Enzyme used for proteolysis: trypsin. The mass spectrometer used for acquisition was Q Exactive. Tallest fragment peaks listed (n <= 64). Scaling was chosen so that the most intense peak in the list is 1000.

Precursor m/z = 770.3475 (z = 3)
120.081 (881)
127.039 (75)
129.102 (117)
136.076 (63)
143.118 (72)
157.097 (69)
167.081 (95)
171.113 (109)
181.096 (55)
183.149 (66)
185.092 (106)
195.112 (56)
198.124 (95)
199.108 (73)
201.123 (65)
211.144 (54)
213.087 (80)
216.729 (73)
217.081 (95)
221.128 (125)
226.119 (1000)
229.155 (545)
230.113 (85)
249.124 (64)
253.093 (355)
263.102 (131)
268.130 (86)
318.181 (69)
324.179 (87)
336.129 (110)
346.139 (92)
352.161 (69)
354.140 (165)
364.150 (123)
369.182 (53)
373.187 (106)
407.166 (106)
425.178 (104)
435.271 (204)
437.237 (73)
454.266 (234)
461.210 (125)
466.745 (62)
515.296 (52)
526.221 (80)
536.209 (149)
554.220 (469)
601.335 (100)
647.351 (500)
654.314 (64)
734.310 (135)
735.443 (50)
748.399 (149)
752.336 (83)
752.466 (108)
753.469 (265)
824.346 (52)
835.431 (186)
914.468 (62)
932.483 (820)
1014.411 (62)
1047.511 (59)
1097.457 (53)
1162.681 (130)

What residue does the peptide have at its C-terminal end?
Phenylalanine, written F.

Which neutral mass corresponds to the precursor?
2308.021 Da, from (m/z − 1.00728) × 3.

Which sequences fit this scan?
DHTAEPTFDTFDPSTPDRLF 99%

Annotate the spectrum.
y3 at 435.271; y5 at 647.351; y5++ at 324.179; y6 at 748.399; y7 at 835.431; y8 at 932.483; y8++ at 466.745; y9 at 1047.511; b2 at 253.093; b3 at 354.140; b4 at 425.178; b5 at 554.220; b9 at 1014.411; y8-H2O at 914.468; b3-H2O at 336.129; b4-H2O at 407.166; b5-H2O at 536.209; b7-H2O at 734.310; b10-H2O at 1097.457; int(PS-CO) at 157.097; int(PS-H2O) at 167.081; int(PT-CO) at 171.113; int(PT-H2O) at 181.096; int(PS) at 185.092; int(PT) at 199.108; int(DP) at 213.087; int(DT) at 217.081; int(TF-CO) at 221.128; int(TF) at 249.124; int(FD) at 263.102; int(TFD-H2O) at 346.139; int(TFD) at 364.150; imm F at 120.081

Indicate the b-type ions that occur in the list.
b2, b3, b4, b5 and b9.

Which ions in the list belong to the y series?
y3, y5, y6, y7, y8 and y9.